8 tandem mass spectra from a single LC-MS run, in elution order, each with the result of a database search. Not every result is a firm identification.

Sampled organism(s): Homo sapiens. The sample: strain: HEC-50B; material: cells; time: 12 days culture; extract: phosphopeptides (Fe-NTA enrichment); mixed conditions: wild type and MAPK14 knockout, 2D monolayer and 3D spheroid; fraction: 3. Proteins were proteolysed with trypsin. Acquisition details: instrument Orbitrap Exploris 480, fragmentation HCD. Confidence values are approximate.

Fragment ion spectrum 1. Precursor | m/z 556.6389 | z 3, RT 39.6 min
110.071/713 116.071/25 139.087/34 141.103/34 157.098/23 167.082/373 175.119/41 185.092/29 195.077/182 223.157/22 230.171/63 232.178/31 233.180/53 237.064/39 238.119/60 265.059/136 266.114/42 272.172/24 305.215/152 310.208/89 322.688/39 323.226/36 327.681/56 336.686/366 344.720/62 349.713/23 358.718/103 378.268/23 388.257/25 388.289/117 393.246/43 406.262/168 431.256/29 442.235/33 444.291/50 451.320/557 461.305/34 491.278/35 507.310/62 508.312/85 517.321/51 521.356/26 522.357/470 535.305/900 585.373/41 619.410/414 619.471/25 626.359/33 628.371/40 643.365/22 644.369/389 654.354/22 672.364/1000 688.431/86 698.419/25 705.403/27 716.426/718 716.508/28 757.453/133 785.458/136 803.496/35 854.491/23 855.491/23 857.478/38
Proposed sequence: [+304.2071]-TEHIPS[+79.9663]PAK[+304.2071] (confident)
Elemental formula: C59[13C]14H121N14[15N]4O23P; Error: +0.5 ppm; Peptide ends: one end was not made by the enzyme
Fragment annotation: 451.320 y1, 522.357 y2, 619.410 y3, 310.208 y3(2+), 442.235 y5(2+), 406.262 b1, 535.305 b2, 672.364 b3, 336.686 b3(2+), 688.431 y4-H3PO4, 344.720 y4-H3PO4(2+), 393.246 y5-H3PO4(2+), 654.354 b3-H2O, 327.681 b3-H2O(2+), 378.268 a1, 507.310 a2, 644.369 a3, 237.064 int(PS[+79.9663]-CO), 265.059 int(PS[+79.9663]), 110.071 Imm-H, 305.215 cleaved tag

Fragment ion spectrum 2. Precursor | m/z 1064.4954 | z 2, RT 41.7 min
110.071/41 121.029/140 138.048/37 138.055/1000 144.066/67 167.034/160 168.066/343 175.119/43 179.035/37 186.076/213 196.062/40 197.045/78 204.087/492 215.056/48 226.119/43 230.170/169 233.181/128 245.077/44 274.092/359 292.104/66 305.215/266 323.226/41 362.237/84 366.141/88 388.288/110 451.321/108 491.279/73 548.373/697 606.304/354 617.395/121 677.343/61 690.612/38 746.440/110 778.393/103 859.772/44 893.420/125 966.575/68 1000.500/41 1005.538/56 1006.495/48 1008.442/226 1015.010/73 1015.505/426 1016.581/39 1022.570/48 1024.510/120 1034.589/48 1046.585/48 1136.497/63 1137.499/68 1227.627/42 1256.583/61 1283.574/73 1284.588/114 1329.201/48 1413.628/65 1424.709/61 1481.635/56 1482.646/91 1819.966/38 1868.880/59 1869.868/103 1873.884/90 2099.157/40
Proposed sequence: [+304.2071]-GEDATDDQFES[+79.9663]PK[+304.2071] via the M+1 peak (confident)
Elemental formula: C75[13C]14H138N17[15N]4O36P
Fragment annotation: 451.321 y1, 548.373 y2, 362.237 b1, 491.279 b2, 606.304 b3, 677.343 b4, 778.393 b5, 893.420 b6, 1008.442 b7, 1136.497 b8, 1283.574 b9, 617.395 y3-H3PO4, 746.440 y4-H3PO4, 1481.635 b11-H3PO4, 1015.010 parent-H3PO4(2+), 305.215 cleaved tag, 1015.505 parent-H3PO4(2+) isotope, 1137.499 b8 isotope, 1284.588 b9 isotope, 1482.646 b11-H3PO4 isotope

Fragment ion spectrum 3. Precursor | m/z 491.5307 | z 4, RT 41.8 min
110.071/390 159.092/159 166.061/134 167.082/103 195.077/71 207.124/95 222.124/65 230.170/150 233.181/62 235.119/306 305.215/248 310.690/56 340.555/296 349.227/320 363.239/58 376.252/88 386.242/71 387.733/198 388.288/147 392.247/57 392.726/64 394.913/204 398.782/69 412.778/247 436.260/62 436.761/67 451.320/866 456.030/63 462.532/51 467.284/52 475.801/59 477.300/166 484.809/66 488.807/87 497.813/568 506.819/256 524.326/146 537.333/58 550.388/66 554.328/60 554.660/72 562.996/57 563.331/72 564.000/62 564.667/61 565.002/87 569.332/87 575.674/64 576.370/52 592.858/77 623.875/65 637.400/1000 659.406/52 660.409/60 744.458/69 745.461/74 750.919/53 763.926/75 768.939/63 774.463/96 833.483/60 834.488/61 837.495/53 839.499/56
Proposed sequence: [+304.2071]-SK[+304.2071]TS[+79.9663]PHWK[+304.2071] (fairly confident); alternatively [+304.2071]-SK[+304.2071]T[+79.9663]SPHWK[+304.2071] (doubtful)
These differ only in where the modification sits.
Elemental formula: C68[13C]21H143N16[15N]6O24P; Error: +1.4 ppm; Peptide ends: one end was not made by the enzyme
Fragment annotation under the best match: 451.320 y1, 637.400 y2, 774.463 y3, 387.733 y3(2+), 436.260 y4(2+), 392.247 b1, 412.778 b2(2+), 310.690 y2-NH3(2+), 497.813 b4-H3PO4(2+), 207.124 int(PH-CO), 235.119 int(PH), 110.071 Imm-H, 159.092 Imm-W, 305.215 cleaved tag, 436.761 y4(2+) isotope

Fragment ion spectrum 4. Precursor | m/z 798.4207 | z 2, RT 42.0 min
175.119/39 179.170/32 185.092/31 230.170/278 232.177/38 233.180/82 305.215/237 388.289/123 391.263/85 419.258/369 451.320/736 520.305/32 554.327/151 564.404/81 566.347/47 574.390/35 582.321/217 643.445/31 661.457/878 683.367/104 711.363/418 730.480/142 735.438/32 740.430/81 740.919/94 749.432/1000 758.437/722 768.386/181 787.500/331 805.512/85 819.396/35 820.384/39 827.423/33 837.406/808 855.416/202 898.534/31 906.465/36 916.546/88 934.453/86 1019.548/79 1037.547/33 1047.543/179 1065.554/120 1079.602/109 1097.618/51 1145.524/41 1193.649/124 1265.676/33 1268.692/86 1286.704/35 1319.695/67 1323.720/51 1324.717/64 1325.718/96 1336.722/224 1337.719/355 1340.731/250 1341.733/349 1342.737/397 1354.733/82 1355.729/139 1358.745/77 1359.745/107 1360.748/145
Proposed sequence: [+304.2071]-NYEGS[+79.9663]PIK[+304.2071] (confident)
Elemental formula: C56[13C]14H113N12[15N]4O23P; Error: +1.0 ppm; Peptide ends: one end was not made by the enzyme
Fragment annotation: 451.320 y1, 564.404 y2, 661.457 y3, 419.258 b1, 582.321 b2, 711.363 b3, 768.386 b4, 1145.524 b7, 643.445 y3-H2O, 730.480 y4-H3PO4, 787.500 y5-H3PO4, 916.546 y6-H3PO4, 1079.602 y7-H3PO4, 837.406 b5-H3PO4, 934.453 b6-H3PO4, 1047.543 b7-H3PO4, 391.263 a1, 554.327 a2, 683.367 a3, 749.432 parent-H3PO4(2+), 305.215 cleaved tag

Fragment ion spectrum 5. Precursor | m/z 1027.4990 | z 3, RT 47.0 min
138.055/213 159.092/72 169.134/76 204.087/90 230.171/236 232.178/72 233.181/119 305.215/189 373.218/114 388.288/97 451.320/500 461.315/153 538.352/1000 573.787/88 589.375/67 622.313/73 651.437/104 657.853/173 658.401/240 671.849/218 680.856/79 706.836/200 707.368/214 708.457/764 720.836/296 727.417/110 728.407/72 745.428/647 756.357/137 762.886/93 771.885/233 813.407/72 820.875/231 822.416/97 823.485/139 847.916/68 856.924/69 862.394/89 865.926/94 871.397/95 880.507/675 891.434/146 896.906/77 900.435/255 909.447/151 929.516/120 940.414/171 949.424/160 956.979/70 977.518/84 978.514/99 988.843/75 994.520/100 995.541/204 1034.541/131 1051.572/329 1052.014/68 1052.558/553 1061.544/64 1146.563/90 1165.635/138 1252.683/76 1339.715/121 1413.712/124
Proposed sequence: [+304.2071]-RQSSPS[+79.9663]C[+57.0215]GPVAETSSIGN[+0.9840]GDGISK[+304.2071] (fairly confident)
Elemental formula: C111[13C]14H209N32[15N]4O49PS; Error: -0.9 ppm
Fragment annotation: 451.320 y1, 538.352 y2, 651.437 y3, 708.457 y4, 823.485 y5, 880.507 y6, 995.541 y7, 1052.558 y8, 1165.635 y9, 1339.715 y11, 461.315 b1, 589.375 b2, 720.836 b10(2+), 756.357 b11(2+), 820.875 b12(2+), 871.397 b13(2+), 977.518 y7-H2O, 978.514 y7-NH3, 1034.541 y8-H2O, 658.401 b3-H2O, 745.428 b4-H2O, 373.218 b4-H2O(2+), 929.516 b6-H3PO4, 1146.563 b8-H3PO4, 573.787 b8-H3PO4(2+), 622.313 b9-H3PO4(2+), 671.849 b10-H3PO4(2+), 1413.712 b11-H3PO4, 707.368 b11-H3PO4(2+), 771.885 b12-H3PO4(2+), 822.416 b13-H3PO4(2+), 862.394 b13-H2O(2+), 865.926 b14-H3PO4(2+), 909.447 b15-H3PO4(2+), 949.424 b15-H2O(2+), 1052.014 b18-H3PO4(2+), 305.215 cleaved tag

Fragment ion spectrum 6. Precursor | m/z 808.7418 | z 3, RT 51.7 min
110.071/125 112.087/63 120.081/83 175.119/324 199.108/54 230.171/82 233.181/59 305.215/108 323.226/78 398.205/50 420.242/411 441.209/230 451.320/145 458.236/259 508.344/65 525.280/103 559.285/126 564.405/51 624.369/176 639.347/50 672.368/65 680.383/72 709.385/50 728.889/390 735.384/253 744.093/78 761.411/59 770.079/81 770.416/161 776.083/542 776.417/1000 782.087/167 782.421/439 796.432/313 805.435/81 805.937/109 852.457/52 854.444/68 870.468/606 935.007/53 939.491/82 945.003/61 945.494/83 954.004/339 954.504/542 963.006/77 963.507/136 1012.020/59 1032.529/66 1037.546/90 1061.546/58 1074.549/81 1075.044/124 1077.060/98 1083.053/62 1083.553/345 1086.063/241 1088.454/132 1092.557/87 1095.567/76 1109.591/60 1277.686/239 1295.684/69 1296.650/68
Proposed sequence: [+304.2071]-N[+0.9840]SLDAS[+79.9663]RPAGLSPTLTPGER (fairly confident)
Elemental formula: C93[13C]7H168N27[15N]2O38P; Error: +0.7 ppm
Fragment annotation: 175.119 y1, 458.236 y4, 559.285 y5, 672.368 y6, 870.468 y8, 1295.684 y13, 420.242 b1, 735.384 b4, 1032.529 b17(2+), 441.209 y4-NH3, 852.457 y8-H2O, 939.491 y9-H2O, 1109.591 y11-H2O, 1277.686 y13-H2O, 639.347 y13-H2O(2+), 796.432 y16-H3PO4(2+), 954.004 y19-H3PO4(2+), 728.889 b12-H3PO4(2+), 935.007 b16-H3PO4(2+), 776.083 parent-H3PO4(3+), 199.108 int(PT), 112.087 Imm-R-NH3, 305.215 cleaved tag, 776.417 parent-H3PO4(3+) isotope, 954.504 y19-H3PO4(2+) isotope

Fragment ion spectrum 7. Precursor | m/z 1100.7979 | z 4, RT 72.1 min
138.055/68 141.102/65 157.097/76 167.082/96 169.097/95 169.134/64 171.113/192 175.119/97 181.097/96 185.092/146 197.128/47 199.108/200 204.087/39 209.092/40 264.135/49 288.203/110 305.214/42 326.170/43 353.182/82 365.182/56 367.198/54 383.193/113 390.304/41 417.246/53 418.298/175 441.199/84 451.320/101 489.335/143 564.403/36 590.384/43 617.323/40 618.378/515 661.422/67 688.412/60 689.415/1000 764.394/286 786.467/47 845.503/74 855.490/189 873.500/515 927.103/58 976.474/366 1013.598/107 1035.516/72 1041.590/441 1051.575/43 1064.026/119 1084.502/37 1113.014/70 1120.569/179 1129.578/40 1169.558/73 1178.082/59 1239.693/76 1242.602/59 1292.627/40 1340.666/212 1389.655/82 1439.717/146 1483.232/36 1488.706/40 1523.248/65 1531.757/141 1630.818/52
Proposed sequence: [+304.2071]-LAEAPSPAPTPSPTPVEDLGPQTSTSPGRLS[+79.9663]PDFAEELR via the M+1 peak (leaning); alternatively [+304.2071]-LAEAPSPAPTPSPTPVEDLGPQTSTS[+79.9663]PGRLSPDFAEELR via the M+1 peak (doubtful); alternatively [+304.2071]-LAEAPSPAPTPSPTPVEDLGPQTS[+79.9663]TSPGRLSPDFAEELR via the M+1 peak (doubtful)
These differ only in where the modification sits.
Fragment annotation under the best match: 175.119 y1, 288.203 y2, 417.246 y3, 617.323 y5, 764.394 y6, 976.474 y8, 1084.502 y19(2+), 1113.014 y20(2+), 1169.558 y21(2+), 1389.655 y25(2+), 1488.706 y27(2+), 418.298 b1, 489.335 b2, 618.378 b3, 689.415 b4, 786.467 b5, 873.500 b6, 1041.590 b8, 1239.693 b10, 1035.516 y19-H3PO4(2+), 1064.026 y20-H3PO4(2+), 1120.569 y21-H3PO4(2+), 1178.082 y22-H3PO4(2+), 1242.602 y23-H3PO4(2+), 1340.666 y25-H3PO4(2+), 1439.717 y27-H3PO4(2+), 1483.232 y28-H3PO4(2+), 1531.757 y29-H3PO4(2+), 1630.818 y31-H3PO4(2+), 855.490 b6-H2O, 390.304 a1, 590.384 a3, 661.422 a4, 845.503 a6, 1013.598 a8, 141.102 int(AP-CO), 157.097 int(PS-CO), 167.082 int(PS-H2O), 169.097 int(AP), 169.134 int(PV-CO), 171.113 int(LG), 181.097 int(PT-H2O), 185.092 int(PS), 197.128 int(PV), 199.108 int(PT), 326.170 int(PVE), 353.182 int(APSP), 367.198 int(PAPT), 383.193 int(PTPS), 441.199 int(PVED), 305.214 cleaved tag

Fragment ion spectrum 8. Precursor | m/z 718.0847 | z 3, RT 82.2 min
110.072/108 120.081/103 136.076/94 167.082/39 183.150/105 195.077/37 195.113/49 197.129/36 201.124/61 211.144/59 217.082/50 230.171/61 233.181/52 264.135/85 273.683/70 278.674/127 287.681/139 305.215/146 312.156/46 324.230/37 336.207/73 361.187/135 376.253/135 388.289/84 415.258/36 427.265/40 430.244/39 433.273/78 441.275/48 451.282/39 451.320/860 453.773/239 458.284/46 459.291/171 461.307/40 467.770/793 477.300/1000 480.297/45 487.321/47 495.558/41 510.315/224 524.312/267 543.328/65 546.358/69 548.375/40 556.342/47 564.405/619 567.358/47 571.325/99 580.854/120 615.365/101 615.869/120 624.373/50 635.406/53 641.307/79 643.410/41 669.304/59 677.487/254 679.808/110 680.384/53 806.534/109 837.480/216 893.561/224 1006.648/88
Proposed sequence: [+304.2071]-ATPPPS[+79.9663]PLLSELLK[+304.2071] via the M+1 peak (confident)
Elemental formula: C84[13C]14H166N17[15N]4O29P
Fragment annotation: 451.320 y1, 564.405 y2, 677.487 y3, 806.534 y4, 893.561 y5, 1006.648 y6, 376.253 b1, 477.300 b2, 643.410 y9-H3PO4(2+), 459.291 b2-H2O, 556.342 b3-H2O, 837.480 b6-H3PO4, 546.358 a3, 183.150 int(PL-CO), 195.113 int(PP), 201.124 int(LS), 211.144 int(PL), 217.082 int(SE), 324.230 int(PLL), 669.304 int(PPPS[+79.9663]PL), 305.215 cleaved tag